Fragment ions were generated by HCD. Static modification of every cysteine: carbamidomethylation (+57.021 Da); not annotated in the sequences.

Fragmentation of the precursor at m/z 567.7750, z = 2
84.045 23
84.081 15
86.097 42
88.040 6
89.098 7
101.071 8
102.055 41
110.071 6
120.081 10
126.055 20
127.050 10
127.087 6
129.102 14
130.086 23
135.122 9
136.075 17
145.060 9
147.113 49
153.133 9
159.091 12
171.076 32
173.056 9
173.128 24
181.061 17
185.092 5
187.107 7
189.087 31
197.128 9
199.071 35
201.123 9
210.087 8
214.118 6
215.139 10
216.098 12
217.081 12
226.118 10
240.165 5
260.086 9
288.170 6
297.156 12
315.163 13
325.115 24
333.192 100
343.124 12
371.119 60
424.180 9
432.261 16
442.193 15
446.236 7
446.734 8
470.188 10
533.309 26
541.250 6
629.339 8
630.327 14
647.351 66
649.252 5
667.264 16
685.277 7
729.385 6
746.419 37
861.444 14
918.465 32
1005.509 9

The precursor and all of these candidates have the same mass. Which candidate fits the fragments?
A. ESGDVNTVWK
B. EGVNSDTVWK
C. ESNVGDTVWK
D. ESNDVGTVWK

Choice A, ESGDVNTVWK.

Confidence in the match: 0.99
Peaks accounted for: 147.113 y1, 333.192 y2, 432.261 y3, 533.309 y4, 647.351 y5, 746.419 y6, 861.444 y7, 918.465 y8, 1005.509 y9, 217.081 b2, 129.102 y1-H2O, 130.086 y1-NH3, 629.339 y5-H2O, 630.327 y5-NH3, 729.385 y6-NH3, 199.071 b2-H2O, 371.119 b4-H2O, 470.188 b5-H2O, 685.277 b7-H2O, 102.055 a1, 189.087 a2, 127.050 SG-H2O internal, 145.060 SG internal, 173.056 GD internal, 173.128 TV-CO internal, 201.123 TV internal, 214.118 VN internal, 216.098 NT internal, 260.086 SGD internal, 84.045 immonium E-H2O, 84.081 immonium K-NH3, 88.040 immonium D, 159.091 immonium W